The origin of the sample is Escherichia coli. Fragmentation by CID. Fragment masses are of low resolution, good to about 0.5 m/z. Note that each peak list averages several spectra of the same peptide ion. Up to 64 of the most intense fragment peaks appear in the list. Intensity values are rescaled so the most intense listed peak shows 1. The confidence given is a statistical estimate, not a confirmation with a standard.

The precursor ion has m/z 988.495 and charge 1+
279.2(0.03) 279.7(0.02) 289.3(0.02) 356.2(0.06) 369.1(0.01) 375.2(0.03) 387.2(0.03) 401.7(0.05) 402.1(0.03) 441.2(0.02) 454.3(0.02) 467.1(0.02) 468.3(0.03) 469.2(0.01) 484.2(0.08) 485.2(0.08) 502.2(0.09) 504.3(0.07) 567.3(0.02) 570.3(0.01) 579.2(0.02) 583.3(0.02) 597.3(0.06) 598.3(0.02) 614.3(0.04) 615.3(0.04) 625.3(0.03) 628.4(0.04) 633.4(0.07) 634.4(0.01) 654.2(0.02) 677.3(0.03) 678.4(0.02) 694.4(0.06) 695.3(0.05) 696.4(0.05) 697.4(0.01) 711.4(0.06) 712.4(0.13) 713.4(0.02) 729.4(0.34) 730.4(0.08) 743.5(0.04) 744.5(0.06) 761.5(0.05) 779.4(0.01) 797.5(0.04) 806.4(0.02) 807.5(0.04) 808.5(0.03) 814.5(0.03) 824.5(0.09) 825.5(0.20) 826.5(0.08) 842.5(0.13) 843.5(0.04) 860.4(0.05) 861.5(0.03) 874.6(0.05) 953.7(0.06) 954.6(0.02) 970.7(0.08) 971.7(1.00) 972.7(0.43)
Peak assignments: b6 (729.4), b7 +I (842.5), b6-H2O (711.4), b6-NH3 (712.4), b7-H2O (824.5), parent-H2O (970.7), b6-NH3 isotope (713.4), b6 isotope (730.4), b7 isotope (843.5)
Possible peptides:
#1 NLQEEDIK	confident
Mods: none; Calculated mass: 987.4873 Da; Share of listed intensity explained: 22%; Protein match: Phosphoenolpyruvate carboxylase (ppc, P00864); Protein's organism: Escherichia coli; Residues the ladder does not order: N1-D6